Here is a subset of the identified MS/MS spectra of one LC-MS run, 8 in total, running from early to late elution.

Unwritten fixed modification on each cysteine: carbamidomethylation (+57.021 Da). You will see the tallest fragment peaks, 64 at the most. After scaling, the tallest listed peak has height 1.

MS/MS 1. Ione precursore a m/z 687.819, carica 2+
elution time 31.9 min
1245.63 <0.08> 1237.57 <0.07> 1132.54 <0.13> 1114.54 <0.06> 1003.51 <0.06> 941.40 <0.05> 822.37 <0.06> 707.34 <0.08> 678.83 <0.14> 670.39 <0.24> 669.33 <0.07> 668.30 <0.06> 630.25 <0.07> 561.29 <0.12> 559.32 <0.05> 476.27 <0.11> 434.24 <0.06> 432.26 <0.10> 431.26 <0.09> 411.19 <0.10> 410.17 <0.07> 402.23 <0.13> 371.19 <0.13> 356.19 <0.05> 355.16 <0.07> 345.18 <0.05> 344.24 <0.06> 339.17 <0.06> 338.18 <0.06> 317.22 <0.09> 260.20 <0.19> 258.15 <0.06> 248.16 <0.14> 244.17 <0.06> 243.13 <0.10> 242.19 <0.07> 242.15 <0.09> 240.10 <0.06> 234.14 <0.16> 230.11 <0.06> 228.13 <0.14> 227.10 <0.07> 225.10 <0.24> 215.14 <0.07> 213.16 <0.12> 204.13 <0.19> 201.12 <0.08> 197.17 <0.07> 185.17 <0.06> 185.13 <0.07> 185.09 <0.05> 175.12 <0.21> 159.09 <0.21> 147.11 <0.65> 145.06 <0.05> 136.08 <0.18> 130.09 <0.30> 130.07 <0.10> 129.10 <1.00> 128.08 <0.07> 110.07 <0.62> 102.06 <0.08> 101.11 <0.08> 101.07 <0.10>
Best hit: HSQTVDGSEWTK, very strong
Ions assigned: y1-H2O 129.10; y1 147.11; H immonium 110.07; y1-NH3 130.09; b2 225.10; W immonium 159.09; y2 248.16; y10-H2O 1132.54; Q immonium 101.07; K immonium 101.11; E immonium 102.06; y6 707.34; y11 1237.57; y3 434.24; b6 668.30; y7 822.37; b9 941.40

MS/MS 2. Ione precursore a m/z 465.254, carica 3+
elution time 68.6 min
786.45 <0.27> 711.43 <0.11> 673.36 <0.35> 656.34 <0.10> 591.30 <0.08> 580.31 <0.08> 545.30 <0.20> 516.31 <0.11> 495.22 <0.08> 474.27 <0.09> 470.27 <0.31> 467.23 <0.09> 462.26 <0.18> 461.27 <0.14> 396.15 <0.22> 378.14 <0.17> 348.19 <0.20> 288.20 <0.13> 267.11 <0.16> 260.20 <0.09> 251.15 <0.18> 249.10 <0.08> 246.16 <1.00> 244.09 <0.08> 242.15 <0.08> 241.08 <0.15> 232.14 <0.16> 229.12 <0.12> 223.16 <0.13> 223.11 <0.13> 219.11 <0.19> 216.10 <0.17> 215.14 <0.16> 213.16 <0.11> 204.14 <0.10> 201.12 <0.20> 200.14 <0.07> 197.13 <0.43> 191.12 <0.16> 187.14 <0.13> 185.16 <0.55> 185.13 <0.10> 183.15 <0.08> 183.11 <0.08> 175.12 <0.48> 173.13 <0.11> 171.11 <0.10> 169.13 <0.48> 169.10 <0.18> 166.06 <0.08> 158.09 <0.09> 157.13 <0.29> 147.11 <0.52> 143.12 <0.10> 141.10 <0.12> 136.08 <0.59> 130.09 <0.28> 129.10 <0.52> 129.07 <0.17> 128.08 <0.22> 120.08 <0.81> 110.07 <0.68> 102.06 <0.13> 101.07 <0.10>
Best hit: IVEEHLQALDAR, very strong
Ions assigned: y2 246.16; H immonium 110.07; a2 185.16; y1 175.12; y6 673.36; y7 786.45; int EEH 396.15; y5 545.30; y8^2 462.26; int EEH-H2O 378.14; E immonium 102.06; b2 213.16; Q immonium 101.07; y6-NH3 656.34; y1-NH3 158.09; y4 474.27; int VEEH 495.22; y10^2 591.30

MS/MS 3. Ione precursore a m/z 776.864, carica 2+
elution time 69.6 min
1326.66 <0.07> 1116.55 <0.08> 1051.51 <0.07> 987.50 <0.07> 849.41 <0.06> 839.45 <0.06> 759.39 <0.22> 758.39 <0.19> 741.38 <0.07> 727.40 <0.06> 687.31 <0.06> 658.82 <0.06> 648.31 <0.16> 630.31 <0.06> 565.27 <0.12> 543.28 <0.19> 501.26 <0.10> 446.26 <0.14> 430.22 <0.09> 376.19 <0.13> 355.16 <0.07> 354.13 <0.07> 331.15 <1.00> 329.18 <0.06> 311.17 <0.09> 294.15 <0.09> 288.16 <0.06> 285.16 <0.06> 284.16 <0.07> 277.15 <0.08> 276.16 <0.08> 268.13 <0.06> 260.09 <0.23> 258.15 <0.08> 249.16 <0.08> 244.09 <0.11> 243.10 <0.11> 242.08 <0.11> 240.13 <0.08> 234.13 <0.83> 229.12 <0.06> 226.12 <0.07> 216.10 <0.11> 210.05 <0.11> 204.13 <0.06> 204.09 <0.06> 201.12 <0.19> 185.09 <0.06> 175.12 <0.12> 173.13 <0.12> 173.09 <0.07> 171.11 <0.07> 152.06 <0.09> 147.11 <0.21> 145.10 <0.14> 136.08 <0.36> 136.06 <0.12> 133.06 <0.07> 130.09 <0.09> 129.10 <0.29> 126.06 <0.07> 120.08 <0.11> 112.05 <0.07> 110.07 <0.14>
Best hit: DGSIETTGNLGDVM(ox)K, strong
Ions assigned: y1-H2O 129.10; b3 260.09; y1 147.11; y3-NH3 376.19; y5 565.27; b3-H2O 242.08; y5-CH4SO 501.26; y1-NH3 130.09; y2 294.15; y11-CH4SO 1116.55; b4-H2O 355.16; y10 1051.51; y8 849.41

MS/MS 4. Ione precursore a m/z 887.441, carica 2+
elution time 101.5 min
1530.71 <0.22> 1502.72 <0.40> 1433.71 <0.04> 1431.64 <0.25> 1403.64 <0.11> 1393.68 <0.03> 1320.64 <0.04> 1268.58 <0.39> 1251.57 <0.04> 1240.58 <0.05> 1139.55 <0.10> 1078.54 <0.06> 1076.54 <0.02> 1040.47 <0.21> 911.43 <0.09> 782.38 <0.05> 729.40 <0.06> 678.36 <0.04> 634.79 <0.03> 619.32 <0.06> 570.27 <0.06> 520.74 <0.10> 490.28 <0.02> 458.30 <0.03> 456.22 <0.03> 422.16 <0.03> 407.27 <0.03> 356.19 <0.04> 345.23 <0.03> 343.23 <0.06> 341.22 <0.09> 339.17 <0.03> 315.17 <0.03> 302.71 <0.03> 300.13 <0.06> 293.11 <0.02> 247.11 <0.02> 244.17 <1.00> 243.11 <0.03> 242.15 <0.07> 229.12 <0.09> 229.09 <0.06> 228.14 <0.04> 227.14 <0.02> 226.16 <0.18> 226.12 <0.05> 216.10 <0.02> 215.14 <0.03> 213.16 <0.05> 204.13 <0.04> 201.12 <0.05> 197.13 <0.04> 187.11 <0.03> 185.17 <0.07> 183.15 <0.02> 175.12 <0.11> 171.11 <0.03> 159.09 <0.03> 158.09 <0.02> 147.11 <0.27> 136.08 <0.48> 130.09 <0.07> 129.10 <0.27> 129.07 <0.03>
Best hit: RFSVEYEEVEYVPK, very strong
Ions assigned: y2 244.17; Y immonium 136.08; a12 1502.72; b10 1268.58; y1-H2O 129.10; y1 147.11; b11 1431.64; b12 1530.71; b8 1040.47; y2-H2O 226.16; a11 1403.64; b8^2 520.74; b9 1139.55; int VE 229.12; b7 911.43; y1-NH3 130.09; b5 619.32; b9^2 570.27; y3 343.23; int VE-CO 201.12; a10 1240.58; b6 782.38; int VP 197.13; b7^2 456.22; int EYE 422.16; b10^2 634.79; int SV 187.11; b4 490.28; int EY 293.11; y2-NH3 227.14

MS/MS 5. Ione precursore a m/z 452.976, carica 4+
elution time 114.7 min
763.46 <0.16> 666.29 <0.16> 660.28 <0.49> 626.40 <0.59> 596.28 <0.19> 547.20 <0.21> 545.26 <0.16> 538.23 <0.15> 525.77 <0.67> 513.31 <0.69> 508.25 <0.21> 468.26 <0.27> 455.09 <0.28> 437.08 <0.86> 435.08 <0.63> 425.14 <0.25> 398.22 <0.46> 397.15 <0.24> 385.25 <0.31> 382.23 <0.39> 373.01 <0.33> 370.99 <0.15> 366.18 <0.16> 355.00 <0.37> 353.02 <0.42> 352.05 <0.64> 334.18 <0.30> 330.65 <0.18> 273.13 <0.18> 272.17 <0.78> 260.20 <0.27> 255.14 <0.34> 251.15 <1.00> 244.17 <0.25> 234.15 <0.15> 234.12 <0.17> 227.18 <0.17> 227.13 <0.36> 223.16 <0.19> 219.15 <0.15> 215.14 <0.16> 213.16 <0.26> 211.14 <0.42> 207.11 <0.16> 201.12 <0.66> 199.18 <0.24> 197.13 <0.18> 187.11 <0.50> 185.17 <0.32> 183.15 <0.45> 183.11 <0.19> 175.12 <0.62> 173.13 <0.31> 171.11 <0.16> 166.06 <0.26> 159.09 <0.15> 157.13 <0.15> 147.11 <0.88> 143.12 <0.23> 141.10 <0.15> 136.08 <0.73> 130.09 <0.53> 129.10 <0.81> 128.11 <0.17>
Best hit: IHFM(ox)DVDGDHLQIPR, very strong
Ions assigned: b2 251.15; y2 272.17; y4 513.31; y9^2 525.77; y1 175.12; y5 626.40; b5 660.28; b3 398.22; y6^2 382.23; y2-NH3 255.14; y3 385.25; y8^2 468.26; int DGDH 425.14; int HFM(ox)D 547.20; a2 223.16; b5-CH4SO 596.28; b4^2 273.13; b5^2 330.65; y6 763.46; b4 545.26

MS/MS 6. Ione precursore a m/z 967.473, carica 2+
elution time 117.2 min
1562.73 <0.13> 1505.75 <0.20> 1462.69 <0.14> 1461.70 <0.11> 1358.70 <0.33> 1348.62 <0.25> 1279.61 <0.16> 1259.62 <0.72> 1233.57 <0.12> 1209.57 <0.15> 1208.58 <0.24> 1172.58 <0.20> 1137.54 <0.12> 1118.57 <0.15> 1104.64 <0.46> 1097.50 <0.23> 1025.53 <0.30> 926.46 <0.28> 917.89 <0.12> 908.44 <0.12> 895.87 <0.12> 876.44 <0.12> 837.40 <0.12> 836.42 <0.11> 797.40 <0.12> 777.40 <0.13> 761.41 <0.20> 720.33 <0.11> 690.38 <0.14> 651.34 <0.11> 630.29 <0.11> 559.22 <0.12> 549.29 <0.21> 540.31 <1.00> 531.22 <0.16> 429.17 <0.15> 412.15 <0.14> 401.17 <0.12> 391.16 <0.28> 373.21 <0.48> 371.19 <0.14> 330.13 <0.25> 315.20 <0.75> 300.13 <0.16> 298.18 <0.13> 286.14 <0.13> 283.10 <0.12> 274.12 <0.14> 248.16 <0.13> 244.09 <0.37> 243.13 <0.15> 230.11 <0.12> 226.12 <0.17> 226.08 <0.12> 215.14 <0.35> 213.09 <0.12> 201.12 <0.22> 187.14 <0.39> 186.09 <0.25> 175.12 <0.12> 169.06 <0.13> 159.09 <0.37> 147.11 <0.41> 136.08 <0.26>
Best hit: GQNEFVSFVEQEPQPAK, very strong
Ions assigned: y5 540.31; y3 315.20; y11 1259.62; y1 147.11; int NE 244.09; y12 1358.70; y9 1025.53; y8 926.46; int NEF 391.16; b2 186.09; y2-NH3 201.12; y13 1505.75; y10 1172.58; int PQ 226.12; b3 300.13; b4 429.17; b4-NH3 412.15; b2-NH3 169.06; y3-NH3 298.18; y8-H2O 908.44; b3-NH3 283.10; b10 1137.54; int NE-H2O 226.08; y7 797.40; b5-NH3 559.22; y6-H2O 651.34
Apparently also in the isolation window: LEQTLDDLEDSLEREK (2+, m/z 966.98): b2 243.13; b3 371.19; y6 761.41; y9 1118.57; y11 1348.62; y12 1461.70

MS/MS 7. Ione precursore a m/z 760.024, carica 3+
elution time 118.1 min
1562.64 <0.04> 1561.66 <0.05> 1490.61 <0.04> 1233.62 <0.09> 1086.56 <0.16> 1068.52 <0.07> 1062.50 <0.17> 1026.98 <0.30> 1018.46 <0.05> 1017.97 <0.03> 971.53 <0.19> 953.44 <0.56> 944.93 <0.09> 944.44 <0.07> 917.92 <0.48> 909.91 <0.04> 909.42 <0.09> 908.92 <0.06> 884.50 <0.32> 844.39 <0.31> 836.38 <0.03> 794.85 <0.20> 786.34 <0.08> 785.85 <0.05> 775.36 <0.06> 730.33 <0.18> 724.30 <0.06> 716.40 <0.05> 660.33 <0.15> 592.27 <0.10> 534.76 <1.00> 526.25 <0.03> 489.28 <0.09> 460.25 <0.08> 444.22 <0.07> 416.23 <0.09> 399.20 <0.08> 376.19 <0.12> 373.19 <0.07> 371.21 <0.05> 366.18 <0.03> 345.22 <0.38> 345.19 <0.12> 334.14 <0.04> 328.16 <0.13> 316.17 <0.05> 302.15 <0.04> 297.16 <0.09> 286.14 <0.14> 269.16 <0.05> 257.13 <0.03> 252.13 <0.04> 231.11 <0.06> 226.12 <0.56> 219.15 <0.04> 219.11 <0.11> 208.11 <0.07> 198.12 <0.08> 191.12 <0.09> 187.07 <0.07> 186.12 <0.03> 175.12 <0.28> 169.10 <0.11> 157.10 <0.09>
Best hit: GPAFAFVEFEDHRDAEDAVR, very strong
Ions assigned: y9^2 534.76; b3 226.12; y16^2 953.44; y15^2 917.92; y3 345.22; y14^2 844.39; y17^2 1026.98; y1 175.12; y13^2 794.85; y12^2 730.33; y18^2 1062.50; y6 660.33; int AF 219.11; int PA 169.10; y10^2 592.27; a5 416.23; y16-NH3^2 944.93; y15-H2O^2+i 909.42; int AF-CO 191.12; a3 198.12; y4 460.25; y13-NH3^2 786.34; y16-H2O^2 944.44; b5 444.22; int DA 187.07; b4 373.19; y9 1068.52; b3-H2O 208.11; y15-H2O^2 908.92; y7 775.36; int PAF 316.17; y13-H2O^2 785.85; y17-NH3^2 1018.46; b16^2 909.91; b15-H2O^2 836.38; y17-H2O^2 1017.97; int FAF 366.18; y9-NH3^2 526.25
Apparently also in the isolation window: VGEFDSPANLLSNR (2+, m/z 759.88): b2 157.10; b3 286.14; y3 376.19; y4 489.28; y6 716.40; y8 884.50; y9 971.53; y10 1086.56; y11 1233.62

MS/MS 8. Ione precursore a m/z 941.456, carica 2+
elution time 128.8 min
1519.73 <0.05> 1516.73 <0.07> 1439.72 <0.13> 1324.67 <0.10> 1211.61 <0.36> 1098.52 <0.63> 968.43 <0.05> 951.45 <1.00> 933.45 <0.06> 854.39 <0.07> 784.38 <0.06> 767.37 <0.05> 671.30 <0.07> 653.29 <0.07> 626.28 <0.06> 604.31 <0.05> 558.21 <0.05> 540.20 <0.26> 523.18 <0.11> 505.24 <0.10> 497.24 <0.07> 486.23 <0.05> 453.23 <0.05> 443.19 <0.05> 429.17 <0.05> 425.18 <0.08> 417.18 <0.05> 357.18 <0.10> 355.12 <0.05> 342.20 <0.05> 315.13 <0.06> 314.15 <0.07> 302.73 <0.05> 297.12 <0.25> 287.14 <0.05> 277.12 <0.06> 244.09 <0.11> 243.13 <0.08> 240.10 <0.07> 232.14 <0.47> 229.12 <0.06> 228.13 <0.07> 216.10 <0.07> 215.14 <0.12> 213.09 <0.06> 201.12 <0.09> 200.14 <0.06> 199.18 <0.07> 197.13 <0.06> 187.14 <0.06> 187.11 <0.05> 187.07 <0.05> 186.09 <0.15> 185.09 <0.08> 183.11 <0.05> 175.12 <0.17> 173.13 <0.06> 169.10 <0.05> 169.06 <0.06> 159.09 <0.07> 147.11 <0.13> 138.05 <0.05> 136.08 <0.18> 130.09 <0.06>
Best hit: EGQQDLLFPSYVSADGR, very strong
Ions assigned: y9 951.45; y10 1098.52; y2 232.14; y11 1211.61; b5-H2O 540.20; b3-H2O 297.12; Y immonium 136.08; y1 175.12; int GQ 186.09; y13 1439.72; int QD 244.09; y5 505.24; int QDL 357.18; y12 1324.67; int DL-CO 201.12; b4-H2O 425.18; int PS 185.09; b6 671.30; int QD-CO 216.10; y8 854.39; int GQQ 314.15; b6-H2O 653.29; b2-H2O 169.06; y9-H2O 933.45; int DL 229.12; b3 315.13; b7 784.38; y6 604.31; b5 558.21; y7 767.37; int VS 187.11; int GQQD 429.17; a3 287.14; int VS-H2O 169.10; b2 187.07; b4 443.19; int DLL 342.20

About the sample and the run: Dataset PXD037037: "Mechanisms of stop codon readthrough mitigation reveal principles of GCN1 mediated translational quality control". Species listed for the study: Caenorhabditis elegans and Homo sapiens. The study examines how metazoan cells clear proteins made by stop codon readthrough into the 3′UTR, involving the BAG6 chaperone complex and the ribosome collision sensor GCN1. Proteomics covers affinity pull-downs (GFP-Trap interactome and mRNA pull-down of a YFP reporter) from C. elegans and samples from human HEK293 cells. The digestion used trypsin. Spectra were recorded on Q Exactive HF using HCD fragmentation.